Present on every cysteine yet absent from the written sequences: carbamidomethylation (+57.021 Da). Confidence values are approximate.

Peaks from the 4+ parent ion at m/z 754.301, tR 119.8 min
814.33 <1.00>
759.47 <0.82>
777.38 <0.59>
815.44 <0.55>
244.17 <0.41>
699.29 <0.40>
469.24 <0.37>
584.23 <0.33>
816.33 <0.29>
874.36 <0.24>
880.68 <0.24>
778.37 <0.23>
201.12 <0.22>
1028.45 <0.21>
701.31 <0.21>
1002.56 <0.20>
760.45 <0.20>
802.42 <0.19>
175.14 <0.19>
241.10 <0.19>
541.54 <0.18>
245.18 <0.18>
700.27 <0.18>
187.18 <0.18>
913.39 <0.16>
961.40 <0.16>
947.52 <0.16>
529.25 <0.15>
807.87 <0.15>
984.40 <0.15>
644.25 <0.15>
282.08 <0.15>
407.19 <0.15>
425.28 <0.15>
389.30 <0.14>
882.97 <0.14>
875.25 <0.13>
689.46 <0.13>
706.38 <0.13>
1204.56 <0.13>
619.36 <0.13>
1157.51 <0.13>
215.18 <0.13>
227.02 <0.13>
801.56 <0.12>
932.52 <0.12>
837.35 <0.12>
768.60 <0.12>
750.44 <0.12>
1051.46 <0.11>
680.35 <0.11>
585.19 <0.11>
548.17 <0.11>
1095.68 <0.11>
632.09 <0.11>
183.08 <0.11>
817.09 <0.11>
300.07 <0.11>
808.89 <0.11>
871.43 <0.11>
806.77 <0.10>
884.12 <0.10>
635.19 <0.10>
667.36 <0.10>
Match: WRGEDDDSKDES[Phospho]DIEEDVDDDFFR (90%) / WRGEDDDS[Phospho]KDESDIEEDVDDDFFR (10%)
Modified residues: phosphorylation on S12
Elemental formula: C122H173N32O56P
Intensity explained: 45%
Bonds covered: 14 of 23
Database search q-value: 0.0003
Species: Saccharomyces cerevisiae
Assignments (top candidate): y1 = 175.14; y3 = 469.24; b4 = 529.25; y4 = 584.23; y4 13C = 585.19; b5 = 644.25; b11^2 = 667.36; y5 = 699.29; y5 13C = 700.27; b13-98^2 = 759.47; y6 = 814.33; y6 13C = 815.44; b7 = 874.36; b7 13C = 875.25; y7 = 913.39; b8 = 961.40; b17-98^2 = 1002.56; y8 = 1028.45; b17^2 = 1051.46; y9 = 1157.51; b10 = 1204.56

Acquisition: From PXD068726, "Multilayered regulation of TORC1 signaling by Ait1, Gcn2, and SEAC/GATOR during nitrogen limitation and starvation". Material from Saccharomyces cerevisiae was analysed. enzyme=trypsin. Acquired on Orbitrap Fusion Lumos. Expect fragment mass errors of up to 0.5 m/z.